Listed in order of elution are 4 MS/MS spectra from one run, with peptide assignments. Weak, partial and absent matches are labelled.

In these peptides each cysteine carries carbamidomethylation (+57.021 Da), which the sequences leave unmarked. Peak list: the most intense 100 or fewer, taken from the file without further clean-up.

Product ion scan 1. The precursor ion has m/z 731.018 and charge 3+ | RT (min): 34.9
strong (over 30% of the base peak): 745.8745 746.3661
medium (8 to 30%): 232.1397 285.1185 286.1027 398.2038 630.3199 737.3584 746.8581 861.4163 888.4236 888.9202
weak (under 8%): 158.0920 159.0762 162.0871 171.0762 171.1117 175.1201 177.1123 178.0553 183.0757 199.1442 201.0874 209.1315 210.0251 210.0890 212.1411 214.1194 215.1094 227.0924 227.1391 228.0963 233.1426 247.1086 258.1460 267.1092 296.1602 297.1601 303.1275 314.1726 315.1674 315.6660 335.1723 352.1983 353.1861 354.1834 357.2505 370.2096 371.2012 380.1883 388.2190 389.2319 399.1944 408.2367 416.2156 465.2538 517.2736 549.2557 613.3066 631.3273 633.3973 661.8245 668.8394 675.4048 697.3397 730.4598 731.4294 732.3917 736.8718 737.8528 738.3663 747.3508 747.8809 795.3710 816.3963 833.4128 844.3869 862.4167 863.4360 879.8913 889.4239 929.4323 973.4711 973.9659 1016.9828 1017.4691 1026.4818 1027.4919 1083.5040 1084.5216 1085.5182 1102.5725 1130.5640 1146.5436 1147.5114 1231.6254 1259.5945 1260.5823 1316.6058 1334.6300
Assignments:
ion	m/z
y1	175.1201
y2	232.1397
y5	517.2736
y6	630.3199
y6^2	315.6660
y7^2	380.1883
y8	816.3963
y9	929.4323
y10	1026.4818
y11	1083.5040
y13^2	668.8394
y14^2	697.3397
y15^2	745.8745
y18^2	888.4236
y20^2	973.4711
y21^2	1016.9828
b2	159.0762
b4	303.1275
b5	416.2156
y1-NH3	158.0920
y15-H2O^2	736.8718
y15-NH3^2	737.3584
y18-NH3^2	879.8913
b3-H2O	228.0963
b4-H2O	285.1185
b5-H2O	398.2038
a5	388.2190
internal P(+15.99)G	171.0762
internal GL	171.1117
internal LP(+15.99)-CO	199.1442
internal LP(+15.99)	227.1391
internal SGL	258.1460
internal P(+15.99)GD	286.1027
internal PGPR	408.2367
internal PGPRG	465.2538
y2 iso1	233.1426
y6 iso1	631.3273
y18^2 iso1	888.9202
y18^2 iso2	889.4239
y20^2 iso1	973.9659
y10 iso1	1027.4919
Matches: {"GTSGLP(+15.99)GDPGPRGPP(+15.99)GEP(+15.99)GVEGR": "70%"}
Measured neutral mass: 2190.032 Da

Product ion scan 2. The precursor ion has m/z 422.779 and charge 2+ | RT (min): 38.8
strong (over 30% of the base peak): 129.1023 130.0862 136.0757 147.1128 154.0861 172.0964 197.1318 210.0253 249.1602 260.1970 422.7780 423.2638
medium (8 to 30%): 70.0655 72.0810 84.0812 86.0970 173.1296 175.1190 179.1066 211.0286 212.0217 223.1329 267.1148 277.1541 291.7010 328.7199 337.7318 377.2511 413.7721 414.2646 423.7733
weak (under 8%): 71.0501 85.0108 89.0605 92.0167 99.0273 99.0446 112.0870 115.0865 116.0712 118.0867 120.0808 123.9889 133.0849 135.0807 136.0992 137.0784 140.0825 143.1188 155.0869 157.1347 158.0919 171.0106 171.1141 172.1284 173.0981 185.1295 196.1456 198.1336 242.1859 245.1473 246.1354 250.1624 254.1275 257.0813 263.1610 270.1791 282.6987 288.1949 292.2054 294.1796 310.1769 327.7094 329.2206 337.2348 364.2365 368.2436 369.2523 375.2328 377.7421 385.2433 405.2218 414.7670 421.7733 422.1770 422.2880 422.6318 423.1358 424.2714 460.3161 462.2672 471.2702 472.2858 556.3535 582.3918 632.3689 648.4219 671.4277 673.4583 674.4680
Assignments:
ion	m/z
y1	147.1128
y2	260.1970
y4	460.3161
b4	385.2433
b5	472.2858
y1-H2O	129.1023
y1-NH3	130.0862
y2-H2O	242.1859
b2-H2O	197.1318
parent-H2O^2	413.7721
parent-NH3^2	414.2646
parent^2	422.7780
imm. K-NH3	84.0812
imm. L/I	86.0970
b2-H2O iso1	198.1336
parent-NH3^2 iso1	414.7670
Matches: {"TIIGSILK": "90%"}
Molecular formula: C39H73N9O11 | Calculated mass: 843.5430 Da | Bonds covered: 4 of 7 | Protein: Mucolipin-2 (Mcoln2, Q8K595) | Measured neutral mass: 843.543 Da

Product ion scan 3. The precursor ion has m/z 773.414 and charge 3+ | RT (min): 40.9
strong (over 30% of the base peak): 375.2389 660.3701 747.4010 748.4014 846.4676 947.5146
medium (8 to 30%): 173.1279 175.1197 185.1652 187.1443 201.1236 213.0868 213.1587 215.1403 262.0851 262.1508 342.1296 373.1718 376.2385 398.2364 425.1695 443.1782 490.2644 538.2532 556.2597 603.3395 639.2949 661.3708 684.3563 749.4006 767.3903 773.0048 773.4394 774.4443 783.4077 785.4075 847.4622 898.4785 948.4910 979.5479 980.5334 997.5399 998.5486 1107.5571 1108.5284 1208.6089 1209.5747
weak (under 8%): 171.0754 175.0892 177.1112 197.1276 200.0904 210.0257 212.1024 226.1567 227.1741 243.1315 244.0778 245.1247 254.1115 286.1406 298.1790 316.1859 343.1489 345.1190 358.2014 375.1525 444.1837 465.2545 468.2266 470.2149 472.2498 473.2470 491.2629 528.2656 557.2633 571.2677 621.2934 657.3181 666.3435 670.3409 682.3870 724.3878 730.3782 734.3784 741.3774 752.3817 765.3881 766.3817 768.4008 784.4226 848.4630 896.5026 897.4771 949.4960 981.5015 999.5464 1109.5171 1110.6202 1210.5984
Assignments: -
Matches: no peptide assigned
Measured neutral mass: 2317.220 Da

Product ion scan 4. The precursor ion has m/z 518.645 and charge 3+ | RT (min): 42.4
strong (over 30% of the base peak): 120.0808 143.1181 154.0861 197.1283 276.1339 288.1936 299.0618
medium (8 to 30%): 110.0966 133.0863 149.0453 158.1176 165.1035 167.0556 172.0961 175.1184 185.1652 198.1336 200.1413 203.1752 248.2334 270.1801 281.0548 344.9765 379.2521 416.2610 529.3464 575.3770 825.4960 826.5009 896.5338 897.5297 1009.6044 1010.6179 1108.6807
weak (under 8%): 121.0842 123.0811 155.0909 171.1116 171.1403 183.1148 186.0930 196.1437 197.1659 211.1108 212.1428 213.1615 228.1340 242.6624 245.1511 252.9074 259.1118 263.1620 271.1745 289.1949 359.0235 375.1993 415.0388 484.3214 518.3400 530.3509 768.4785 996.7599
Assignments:
ion	m/z
y1	175.1184
y3	416.2610
y4	529.3464
y7	768.4785
y8	825.4960
y9	896.5338
y10	1009.6044
y11	1108.6807
b2	171.1116
y2-NH3	271.1745
a2	143.1181
internal FQV	375.1993
imm. F	120.0808
imm. F iso1	121.0842
y4 iso1	530.3509
y8 iso1	826.5009
y9 iso1	897.5297
Matches: {"GLFQVLAGGT(-18.01)VLQLR": "85%"}
Molecular formula: C72H120N20O18 | Calculated mass: 1552.9089 Da | Bonds covered: 9 of 14 | Protein: Complement C1q subcomponent subunit A (C1qa, P98086) | Measured neutral mass: 1552.913 Da

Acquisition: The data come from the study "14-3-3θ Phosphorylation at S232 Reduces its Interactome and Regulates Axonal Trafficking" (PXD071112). Sample origin: Mus musculus. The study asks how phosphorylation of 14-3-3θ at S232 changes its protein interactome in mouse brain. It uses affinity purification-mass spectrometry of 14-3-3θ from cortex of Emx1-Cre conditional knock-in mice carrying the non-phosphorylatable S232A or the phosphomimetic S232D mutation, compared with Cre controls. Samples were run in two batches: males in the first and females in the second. Sample conditions: material: cerebral cortex; genotype: 14-3-3θ S232A knock-in; sex: female; time: 3 months of age; extract: anti-14-3-3θ immunoprecipitation. The protease here was trypsin. The peptide ions were fragmented by HCD; the mass spectrometer was LTQ Orbitrap Velos.